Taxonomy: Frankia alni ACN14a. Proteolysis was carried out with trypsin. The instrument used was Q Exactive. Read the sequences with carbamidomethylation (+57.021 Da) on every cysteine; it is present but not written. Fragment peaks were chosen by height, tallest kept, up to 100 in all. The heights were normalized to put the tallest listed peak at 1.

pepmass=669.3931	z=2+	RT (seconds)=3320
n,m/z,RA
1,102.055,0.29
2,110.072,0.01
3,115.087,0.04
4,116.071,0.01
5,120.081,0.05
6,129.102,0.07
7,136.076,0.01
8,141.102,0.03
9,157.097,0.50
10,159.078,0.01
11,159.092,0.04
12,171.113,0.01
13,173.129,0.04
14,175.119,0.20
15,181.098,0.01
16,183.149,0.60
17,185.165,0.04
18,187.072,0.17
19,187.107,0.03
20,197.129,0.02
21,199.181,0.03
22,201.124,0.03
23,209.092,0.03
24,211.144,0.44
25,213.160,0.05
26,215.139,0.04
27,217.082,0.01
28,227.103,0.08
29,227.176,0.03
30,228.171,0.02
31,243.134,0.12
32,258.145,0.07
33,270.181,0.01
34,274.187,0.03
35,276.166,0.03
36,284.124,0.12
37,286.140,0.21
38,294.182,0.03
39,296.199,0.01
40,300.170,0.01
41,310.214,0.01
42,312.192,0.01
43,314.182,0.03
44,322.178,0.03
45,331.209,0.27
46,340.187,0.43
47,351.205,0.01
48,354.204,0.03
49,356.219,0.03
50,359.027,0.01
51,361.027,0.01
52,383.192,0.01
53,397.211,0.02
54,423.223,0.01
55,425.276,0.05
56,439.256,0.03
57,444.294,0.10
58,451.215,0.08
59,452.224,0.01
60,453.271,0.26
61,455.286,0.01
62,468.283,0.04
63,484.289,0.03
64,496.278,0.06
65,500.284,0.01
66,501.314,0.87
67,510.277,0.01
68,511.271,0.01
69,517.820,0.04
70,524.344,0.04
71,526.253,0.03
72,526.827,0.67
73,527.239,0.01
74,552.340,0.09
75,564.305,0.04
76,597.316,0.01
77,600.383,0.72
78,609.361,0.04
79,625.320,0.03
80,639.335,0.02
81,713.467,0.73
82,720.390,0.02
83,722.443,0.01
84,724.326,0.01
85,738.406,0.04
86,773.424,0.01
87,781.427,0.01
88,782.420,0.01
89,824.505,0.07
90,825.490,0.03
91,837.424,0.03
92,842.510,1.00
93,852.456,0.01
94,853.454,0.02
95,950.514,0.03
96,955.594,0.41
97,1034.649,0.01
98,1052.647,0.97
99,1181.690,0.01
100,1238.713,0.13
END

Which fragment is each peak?
imm(E) = 102.055 | a2 = 129.102 | b2 = 157.097 | internal GE-CO = 159.078 | internal GI = 171.113 | y1 = 175.119 | internal PL-CO = 183.149 | internal LV-CO = 185.165 | internal GE = 187.072 | internal EP-H2O = 209.092 | internal PL = 211.144 | internal LV = 213.160 | internal LE-CO = 215.139 | internal EP = 227.103 | internal LE = 243.134 | a3 = 258.145 | internal LVG = 270.181 | y2 = 274.187 | internal GEP = 284.124 | b3 = 286.140 | y3-NH3 = 314.182 | internal EPL-H2O = 322.178 | y3 = 331.209 | internal EPL = 340.187 | internal LEL = 356.219 | b4 = 383.192 | internal GEPL = 397.211 | y4 = 444.294 | internal PLEL = 453.271 | internal LELV = 455.286 | a5 = 468.283 | y5-NH3 = 484.289 | b5 = 496.278 | y5 = 501.314 | y10-H2O++ = 517.820 | y10++ = 526.827 | internal PLELV = 552.340 | y6 = 600.383 | internal PLELVG = 609.361 | b6 = 625.320 | y7 = 713.467 | b7-H2O = 720.390 | b7 = 738.406 | y8-H2O = 824.505 | y8-NH3 = 825.490 | y8 = 842.510 | y9 = 955.594 | y10 = 1052.647 | y11 = 1181.690 | y12 = 1238.713

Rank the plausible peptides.
VGEPLELVGIGVR (prob. 0.99)

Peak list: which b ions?
b2, b3, b4, b5, b6 and b7.